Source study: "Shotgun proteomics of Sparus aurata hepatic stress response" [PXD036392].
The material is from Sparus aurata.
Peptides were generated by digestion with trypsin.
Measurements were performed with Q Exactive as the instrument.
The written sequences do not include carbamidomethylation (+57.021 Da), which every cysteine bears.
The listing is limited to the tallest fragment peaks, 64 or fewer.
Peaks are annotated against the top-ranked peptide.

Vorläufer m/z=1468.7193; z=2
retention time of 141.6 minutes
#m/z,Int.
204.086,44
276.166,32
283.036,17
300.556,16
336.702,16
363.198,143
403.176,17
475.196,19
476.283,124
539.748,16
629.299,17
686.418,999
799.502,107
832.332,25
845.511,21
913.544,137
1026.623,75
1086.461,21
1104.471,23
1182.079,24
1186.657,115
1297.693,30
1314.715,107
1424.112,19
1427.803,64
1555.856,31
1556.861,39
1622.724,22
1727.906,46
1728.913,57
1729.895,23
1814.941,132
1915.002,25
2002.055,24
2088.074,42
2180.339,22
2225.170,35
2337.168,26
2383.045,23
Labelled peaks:
y2 +TR	276.17
y3 +S	363.20
y4 +L	476.28
y6 +PI	686.42
y7 +I	799.50
y8 +N	913.54
y9 +L	1026.62
y10 +C	1186.66
y11 +Q	1314.72
y12 +L	1427.80
y13 +Q	1555.86
y15 +GD	1727.91
y16 +S	1814.94
y19 +SSV	2088.07
y11-NH3	1297.69
b8-NH3	832.33
b11-H2O	1104.47
y13 M+1	1556.86
y15 M+1	1728.91
Hits:
* VSGWGNTM[Oxidation]SSVSGDQLQCLNIPILSTR 0.98
Modifications: oxidation on M8 | Calculated mass: 2935.4168 Da | Mass error: +2.5 ppm | Backbone bonds with an ion: 14 of 26